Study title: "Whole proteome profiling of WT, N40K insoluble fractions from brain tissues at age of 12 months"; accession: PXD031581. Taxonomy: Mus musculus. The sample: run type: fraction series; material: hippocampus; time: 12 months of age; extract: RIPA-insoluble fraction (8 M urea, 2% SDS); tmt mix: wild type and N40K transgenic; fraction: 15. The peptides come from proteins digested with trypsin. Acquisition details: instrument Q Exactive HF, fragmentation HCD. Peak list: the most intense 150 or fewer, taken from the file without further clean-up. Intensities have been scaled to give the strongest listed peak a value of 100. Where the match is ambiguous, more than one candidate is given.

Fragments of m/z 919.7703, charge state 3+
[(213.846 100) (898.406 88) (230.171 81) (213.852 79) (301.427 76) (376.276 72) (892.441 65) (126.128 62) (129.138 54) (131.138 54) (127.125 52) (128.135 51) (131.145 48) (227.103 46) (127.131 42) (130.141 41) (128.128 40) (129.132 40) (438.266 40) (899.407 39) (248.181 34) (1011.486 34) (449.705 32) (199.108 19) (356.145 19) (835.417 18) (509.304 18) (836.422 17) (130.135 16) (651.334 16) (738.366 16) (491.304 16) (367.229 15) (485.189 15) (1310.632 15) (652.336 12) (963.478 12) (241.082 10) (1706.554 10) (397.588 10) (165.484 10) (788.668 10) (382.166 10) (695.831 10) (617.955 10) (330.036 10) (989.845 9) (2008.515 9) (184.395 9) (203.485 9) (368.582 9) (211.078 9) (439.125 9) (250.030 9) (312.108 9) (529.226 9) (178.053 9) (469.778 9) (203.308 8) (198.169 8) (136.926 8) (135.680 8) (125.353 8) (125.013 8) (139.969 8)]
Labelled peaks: 376.28 (y1 +K[TMT6plex]) | 491.30 (y2 +D) | 651.33 (y3 +C[Carbamidomethyl]) | 738.37 (y4 +S) | 835.42 (y5 +P) | 892.44 (y6 +G) | 963.48 (y7 +A) | 367.23 (b1 +[TMT6plex]-H) | 438.27 (b2 +A) | 509.30 (b3 +A) | 898.41 (b7) | 449.71 (b7^2+) | 1011.49 (b8 +I) | 1310.63 (b11 +IAD) | 356.15 (internal PEE) | 485.19 (internal PEEE) | 230.17 (intact tag) | 126.13 (tag reporter) | 127.13 (tag reporter) | 127.13 (tag reporter) | 128.13 (tag reporter) | 128.14 (tag reporter) | 129.13 (tag reporter) | 129.14 (tag reporter) | 130.14 (tag reporter) | 130.14 (tag reporter) | 131.14 (tag reporter) | 131.15 (tag reporter) | 652.34 (y3 M+1) | 836.42 (y5 M+1) | 899.41 (b7 M+1)
Potential peptides:
- [TMT6plex]-HAAGC[Carbamidomethyl]GDIIADPEEEAGPSC[Carbamidomethyl]DK[TMT6plex]	99%
Modified residues: a TMT 6/10/11-plex tag on the N-terminus, carbamidomethylation on C5, carbamidomethylation on C20 and a TMT 6/10/11-plex tag on K22
Chemical formula: C108[13C]8H183N29[15N]2O42S2
Monoisotopic mass: 2756.2787 Da
Bond coverage: 13 of 21
From protein: Isoform 2 of APC membrane recruitment protein 2 (Amer2, Q8CCJ4-2)
Protein positions: 252-273
Species: Mus musculus